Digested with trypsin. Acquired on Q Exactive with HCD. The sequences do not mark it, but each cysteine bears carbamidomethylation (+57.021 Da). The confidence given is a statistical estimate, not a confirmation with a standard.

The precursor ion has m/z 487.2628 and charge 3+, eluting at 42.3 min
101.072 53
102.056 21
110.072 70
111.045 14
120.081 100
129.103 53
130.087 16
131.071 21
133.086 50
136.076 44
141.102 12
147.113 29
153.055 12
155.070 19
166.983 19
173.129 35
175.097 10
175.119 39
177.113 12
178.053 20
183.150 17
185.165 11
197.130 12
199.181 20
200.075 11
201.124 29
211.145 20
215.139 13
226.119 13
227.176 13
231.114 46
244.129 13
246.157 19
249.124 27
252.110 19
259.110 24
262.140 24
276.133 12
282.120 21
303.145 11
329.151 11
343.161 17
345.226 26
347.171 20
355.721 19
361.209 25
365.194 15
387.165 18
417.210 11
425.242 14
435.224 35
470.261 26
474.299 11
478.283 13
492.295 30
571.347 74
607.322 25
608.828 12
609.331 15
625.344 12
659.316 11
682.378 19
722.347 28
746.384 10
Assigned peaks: 175.12 (y1), 246.16 (y2), 345.23 (y3), 492.30 (y4), 607.32 (y5), 722.35 (y6), 608.83 (y10(2+)), 244.13 (b2), 625.34 (b5), 226.12 (b2-H2O), 101.07 (imm Q), 120.08 (imm F), 609.33 (y10(2+)+i)
ID: DKRPQLDDFVAR (99%)
Formula: C63H102N20O20; Theoretical neutral mass: 1458.7579 Da; Share of listed intensity explained: 25%; Bond coverage: 8 of 11; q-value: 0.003; Peptide ends: one end was not made by the enzyme; Residues whose order the peaks leave open: D1-K2, R3-Q5